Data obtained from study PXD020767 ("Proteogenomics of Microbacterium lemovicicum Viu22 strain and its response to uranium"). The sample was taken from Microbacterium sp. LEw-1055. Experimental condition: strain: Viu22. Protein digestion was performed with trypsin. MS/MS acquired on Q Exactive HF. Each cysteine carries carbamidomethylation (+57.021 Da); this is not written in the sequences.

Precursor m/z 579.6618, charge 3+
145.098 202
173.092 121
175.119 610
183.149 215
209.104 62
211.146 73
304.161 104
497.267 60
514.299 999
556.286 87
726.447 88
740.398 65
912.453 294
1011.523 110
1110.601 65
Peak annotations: 175.119: y1 +R; 304.161: y2 +E; 514.299: y4 +PL; 726.447: y6 +VI; 173.092: b2 +TA; 556.286: b5 +VFH; 740.398: b7 +AL; 912.453: b9 +GD; 1011.523: b10 +V; 1110.601: b11 +V; 497.267: y4-NH3; 145.098: a2; 183.149: internal IP-CO; 209.104: internal HA; 211.146: internal IP
Proposed peptides:
- TAVFHALGDVVIPLER (prob. 0.99)
PTMs: none
Chemical formula: C80H129N21O22
Explained intensity: 100%